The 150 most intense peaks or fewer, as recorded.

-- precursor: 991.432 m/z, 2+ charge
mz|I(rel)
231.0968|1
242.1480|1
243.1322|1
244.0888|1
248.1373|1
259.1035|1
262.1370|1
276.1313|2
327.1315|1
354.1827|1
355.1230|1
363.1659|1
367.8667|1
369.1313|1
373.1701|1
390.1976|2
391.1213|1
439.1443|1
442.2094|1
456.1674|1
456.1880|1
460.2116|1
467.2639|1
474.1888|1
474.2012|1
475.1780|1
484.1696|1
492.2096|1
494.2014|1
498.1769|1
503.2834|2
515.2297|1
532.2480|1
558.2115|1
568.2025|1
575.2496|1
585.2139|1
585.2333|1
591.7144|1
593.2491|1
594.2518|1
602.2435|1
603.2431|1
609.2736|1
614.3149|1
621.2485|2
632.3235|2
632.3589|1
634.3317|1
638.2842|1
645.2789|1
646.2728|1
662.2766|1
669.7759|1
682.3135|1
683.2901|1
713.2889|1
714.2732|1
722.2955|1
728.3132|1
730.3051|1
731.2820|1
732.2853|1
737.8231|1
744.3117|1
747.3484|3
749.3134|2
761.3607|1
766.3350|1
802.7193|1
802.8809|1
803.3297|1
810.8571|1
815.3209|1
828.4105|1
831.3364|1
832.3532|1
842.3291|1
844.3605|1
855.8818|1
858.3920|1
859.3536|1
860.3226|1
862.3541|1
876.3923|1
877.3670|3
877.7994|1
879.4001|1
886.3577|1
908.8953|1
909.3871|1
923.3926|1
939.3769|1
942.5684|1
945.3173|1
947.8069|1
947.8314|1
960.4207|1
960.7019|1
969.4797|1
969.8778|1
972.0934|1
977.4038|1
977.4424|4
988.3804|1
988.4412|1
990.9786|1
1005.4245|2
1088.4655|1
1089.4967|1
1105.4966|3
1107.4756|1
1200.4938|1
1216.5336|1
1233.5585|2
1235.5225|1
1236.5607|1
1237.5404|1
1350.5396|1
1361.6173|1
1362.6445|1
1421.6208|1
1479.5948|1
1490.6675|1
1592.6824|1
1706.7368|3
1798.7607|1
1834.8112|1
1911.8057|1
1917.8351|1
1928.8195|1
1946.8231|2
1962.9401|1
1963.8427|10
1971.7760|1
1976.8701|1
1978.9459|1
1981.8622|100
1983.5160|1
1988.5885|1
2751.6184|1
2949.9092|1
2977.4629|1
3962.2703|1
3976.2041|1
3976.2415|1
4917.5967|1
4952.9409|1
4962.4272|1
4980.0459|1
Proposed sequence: FQSEEQQQTEDELQDK
Match confidence: confident, 99%
Calculated mass: 1980.8549 Da; Bond coverage: 14 of 15; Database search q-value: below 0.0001; Taxon: Bos taurus; Measured neutral mass: 1980.849 Da; Order not fixed by the main ion series: D15-K16
Assignments: y(2) = 262.1370; y(3) = 390.1976; y(4) = 503.2834; y(5) = 632.3235; y(6) = 747.3484; y(7) = 876.3923; y(8) = 977.4424; y(9) = 1105.4966; y(10) = 1233.5585; y(11) = 1361.6173; y(12) = 1490.6675; y(14) = 1706.7368; y(15) = 1834.8112; b(2) = 276.1313; b(3) = 363.1659; b(4) = 492.2096; b(5) = 621.2485; b(6) = 749.3134; b(7) = 877.3670; b(8) = 1005.4245; b(10) = 1235.5225; b(11) = 1350.5396; b(12) = 1479.5948; b(13) = 1592.6824; y(3)-NH3 = 373.1701; y(5)-H2O = 614.3149; y(7)-H2O = 858.3920; y(8)-NH3 = 960.4207; y(10)-NH3 = 1216.5336; y(15)-H2O²⁺ = 908.8953; b(2)-NH3 = 259.1035; b(4)-H2O = 474.2012; b(4)-NH3 = 475.1780; b(7)-H2O = 859.3536; b(9)-H2O = 1088.4655; a(2) = 248.1373; p = 1981.8622

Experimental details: The material is from Caulobacter vibrioides NA1000. The sample: strain: NA1000; material: whole cells. The digestion used trypsin. Acquired on timsTOF Pro.